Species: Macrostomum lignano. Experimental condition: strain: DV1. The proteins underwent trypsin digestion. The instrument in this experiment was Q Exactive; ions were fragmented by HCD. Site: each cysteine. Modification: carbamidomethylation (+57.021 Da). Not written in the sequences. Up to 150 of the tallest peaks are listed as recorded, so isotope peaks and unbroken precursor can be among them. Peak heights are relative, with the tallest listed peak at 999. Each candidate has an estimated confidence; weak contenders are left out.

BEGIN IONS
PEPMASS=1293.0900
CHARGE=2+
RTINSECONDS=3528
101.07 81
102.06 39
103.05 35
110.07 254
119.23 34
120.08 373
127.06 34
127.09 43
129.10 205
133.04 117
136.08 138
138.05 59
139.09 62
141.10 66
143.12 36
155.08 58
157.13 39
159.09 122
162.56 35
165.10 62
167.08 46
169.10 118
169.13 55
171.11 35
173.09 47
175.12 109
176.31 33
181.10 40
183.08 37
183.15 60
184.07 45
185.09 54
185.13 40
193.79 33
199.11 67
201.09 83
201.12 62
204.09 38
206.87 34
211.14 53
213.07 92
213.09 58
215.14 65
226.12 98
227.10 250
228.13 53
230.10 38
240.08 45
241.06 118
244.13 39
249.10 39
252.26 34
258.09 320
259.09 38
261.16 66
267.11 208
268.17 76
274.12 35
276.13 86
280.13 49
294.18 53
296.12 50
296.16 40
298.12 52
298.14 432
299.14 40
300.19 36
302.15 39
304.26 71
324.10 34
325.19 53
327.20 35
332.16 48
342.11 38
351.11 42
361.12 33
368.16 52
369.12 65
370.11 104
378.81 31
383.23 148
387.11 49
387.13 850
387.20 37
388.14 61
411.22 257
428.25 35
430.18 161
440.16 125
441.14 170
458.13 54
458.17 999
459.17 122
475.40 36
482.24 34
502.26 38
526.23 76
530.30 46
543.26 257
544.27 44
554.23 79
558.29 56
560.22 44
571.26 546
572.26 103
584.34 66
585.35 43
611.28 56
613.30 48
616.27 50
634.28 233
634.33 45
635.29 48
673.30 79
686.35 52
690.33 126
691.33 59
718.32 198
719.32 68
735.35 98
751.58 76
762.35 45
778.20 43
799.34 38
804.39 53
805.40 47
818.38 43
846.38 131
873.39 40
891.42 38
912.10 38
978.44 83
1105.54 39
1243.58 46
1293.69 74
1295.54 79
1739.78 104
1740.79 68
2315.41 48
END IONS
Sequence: CPEALFQPSFLGMESSGIHETTF [good, 90%]
Mods: only the fixed ones | Elemental formula: C115H169N27O37S2 | Calculated mass: 2584.1614 Da | Intensity explained: 63% | Bonds covered: 11 of 22 | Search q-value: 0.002 | Measured neutral mass: 2584.165 Da
Annotated peaks: 458.17 = b4, 387.13 = b3, 571.26 = b5, 298.14 = PEA internal, 120.08 = imm. F, 258.09 = b2, 543.26 = a5, 411.22 = PEAL internal, 110.07 = imm. H, 227.10 = PE internal, 634.28 = y5, 267.11 = HE internal, 718.32 = b6, 430.18 = a4, 846.38 = b7, 690.33 = a6, 440.16 = b4-H2O, 459.17 = b4 isotope, 133.04 = a1, 1739.78 = y16, 572.26 = b5 isotope, 226.12 = QP internal, 276.13 = FQ internal, 201.09 = EA internal, 978.44 = y9, 101.07 = imm. Q, 1295.54 = y12, 719.32 = b6 isotope, 1740.79 = y16 isotope, 199.11 = PE-CO internal, 261.16 = LF internal, 369.12 = b3-H2O, 388.14 = b3 isotope, 691.33 = a6 isotope, 185.09 = PS internal, 804.39 = y7, 686.35 = PEALFQ internal, 368.16 = HET internal, 616.27 = y5-H2O, 280.13 = PEA-H2O internal, 635.29 = y5 isotope, 332.16 = PSF internal, 173.09 = EA-CO internal, 167.08 = PS-H2O internal, 240.08 = b2-H2O, 544.27 = a5 isotope, 299.14 = PEA internal isotope, 185.13 = AL internal, 157.13 = AL-CO internal, 249.10 = HE-H2O internal, 102.06 = imm. E, 302.15 = LGM internal, 230.10 = a2, 259.09 = b2 isotope, 891.42 = y8, 183.08 = EA-H2O internal, 143.12 = LG-CO internal, 171.11 = LG internal